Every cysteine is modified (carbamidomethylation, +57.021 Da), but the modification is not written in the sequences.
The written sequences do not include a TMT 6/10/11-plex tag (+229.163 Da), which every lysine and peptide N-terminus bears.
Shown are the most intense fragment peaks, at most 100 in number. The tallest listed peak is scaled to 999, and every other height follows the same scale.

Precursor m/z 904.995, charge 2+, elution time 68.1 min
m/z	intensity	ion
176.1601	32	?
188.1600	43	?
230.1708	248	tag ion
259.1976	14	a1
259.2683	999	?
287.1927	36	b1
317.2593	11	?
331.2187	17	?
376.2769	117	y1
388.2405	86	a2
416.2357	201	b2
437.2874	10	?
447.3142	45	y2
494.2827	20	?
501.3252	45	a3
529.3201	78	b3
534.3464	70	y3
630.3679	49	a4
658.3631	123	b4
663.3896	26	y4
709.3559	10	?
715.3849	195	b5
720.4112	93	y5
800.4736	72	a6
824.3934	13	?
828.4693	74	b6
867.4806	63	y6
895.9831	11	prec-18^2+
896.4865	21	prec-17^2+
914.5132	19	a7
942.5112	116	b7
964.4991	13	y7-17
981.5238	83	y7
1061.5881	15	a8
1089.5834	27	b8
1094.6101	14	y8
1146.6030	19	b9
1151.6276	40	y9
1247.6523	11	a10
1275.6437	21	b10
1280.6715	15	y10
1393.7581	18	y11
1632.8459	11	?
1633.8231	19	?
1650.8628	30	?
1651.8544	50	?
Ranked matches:
1. GELEGINFGESAK (confidence 99%)
PTMs: only the fixed ones
Formula: C74[13C]8H131N17[15N]2O26

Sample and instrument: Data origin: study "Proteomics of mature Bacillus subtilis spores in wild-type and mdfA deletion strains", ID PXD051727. The biological source of the sample is Bacillus subtilis PY79. Recorded for this sample: strain: PY79; material: mature spores; extract: high pH reversed-phase peptide fraction; fraction: 3. The sample was digested using trypsin. The experiment used Orbitrap Fusion as its mass spectrometer.